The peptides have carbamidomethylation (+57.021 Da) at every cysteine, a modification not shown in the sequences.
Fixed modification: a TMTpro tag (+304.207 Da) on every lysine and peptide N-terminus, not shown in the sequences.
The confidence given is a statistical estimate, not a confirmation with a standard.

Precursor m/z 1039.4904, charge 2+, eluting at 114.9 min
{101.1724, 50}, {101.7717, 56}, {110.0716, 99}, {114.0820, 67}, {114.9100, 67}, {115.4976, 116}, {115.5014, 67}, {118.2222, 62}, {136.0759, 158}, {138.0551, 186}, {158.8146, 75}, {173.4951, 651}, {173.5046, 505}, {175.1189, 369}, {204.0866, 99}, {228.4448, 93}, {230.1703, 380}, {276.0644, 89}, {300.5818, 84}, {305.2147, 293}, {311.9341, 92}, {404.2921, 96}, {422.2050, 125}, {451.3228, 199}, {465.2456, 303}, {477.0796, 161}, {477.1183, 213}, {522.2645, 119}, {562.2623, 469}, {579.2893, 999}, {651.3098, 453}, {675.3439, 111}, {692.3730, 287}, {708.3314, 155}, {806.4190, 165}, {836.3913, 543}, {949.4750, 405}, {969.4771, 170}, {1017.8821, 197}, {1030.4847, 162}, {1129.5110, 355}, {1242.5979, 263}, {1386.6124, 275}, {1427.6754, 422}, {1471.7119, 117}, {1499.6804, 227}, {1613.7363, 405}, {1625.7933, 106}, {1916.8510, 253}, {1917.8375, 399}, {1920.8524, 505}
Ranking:
#1 CGEGQLCYNLPGSYR | 0.99
Monoisotopic mass: 2076.9682 Da; Precursor error: -0.9 ppm; Share of listed intensity explained: 56%; Protein: Fibulin-2 (Fbln2, P37889); Location: 906-920; Taxon: Mus musculus; Measured neutral mass: 2076.966 Da
Matched peaks:
{101.1724, 50} ?, {101.7717, 56} ?, {110.0716, 99} ?, {114.0820, 67} ?, {114.9100, 67} ?, {115.4976, 116} ?, {115.5014, 67} ?, {118.2222, 62} ?, {136.0759, 158} Imm-Y, {138.0551, 186} ?, {158.8146, 75} ?, {173.4951, 651} ?, {173.5046, 505} ?, {175.1189, 369} y1, {204.0866, 99} ?, {228.4448, 93} ?, {230.1703, 380} ?, {276.0644, 89} ?, {300.5818, 84} ?, {305.2147, 293} whole tag, {311.9341, 92} ?, {404.2921, 96} ?, {422.2050, 125} ?, {451.3228, 199} ?, {465.2456, 303} b1, {477.0796, 161} ?, {477.1183, 213} ?, {522.2645, 119} b2, {562.2623, 469} y5-NH3, {579.2893, 999} y5, {651.3098, 453} b3, {675.3439, 111} y6-NH3, {692.3730, 287} y6, {708.3314, 155} b4, {806.4190, 165} y7, {836.3913, 543} b5, {949.4750, 405} b6, {969.4771, 170} y8, {1017.8821, 197} ?, {1030.4847, 162} prec-H2O++, {1129.5110, 355} y9, {1242.5979, 263} y10, {1386.6124, 275} b9, {1427.6754, 422} y12, {1471.7119, 117} ?, {1499.6804, 227} ?, {1613.7363, 405} y14, {1625.7933, 106} ?, {1916.8510, 253} ?, {1917.8375, 399} ?, {1920.8524, 505} ?

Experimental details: Sample source (organism): Mus musculus. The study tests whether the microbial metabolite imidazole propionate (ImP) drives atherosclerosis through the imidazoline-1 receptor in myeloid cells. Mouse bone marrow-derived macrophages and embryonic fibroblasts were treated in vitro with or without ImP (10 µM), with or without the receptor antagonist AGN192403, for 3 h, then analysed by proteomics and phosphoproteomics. Cells lysed in 2% SDS/TCEP buffer with protease and phosphatase inhibitors, boiled, clarified; protein digested and analysed by LC-MS/MS on an Orbitrap Fusion, likely isobaric-labelled multiplexes with peptide fractions. The protease here was trypsin. Instrument: Orbitrap Fusion (fragmentation by HCD).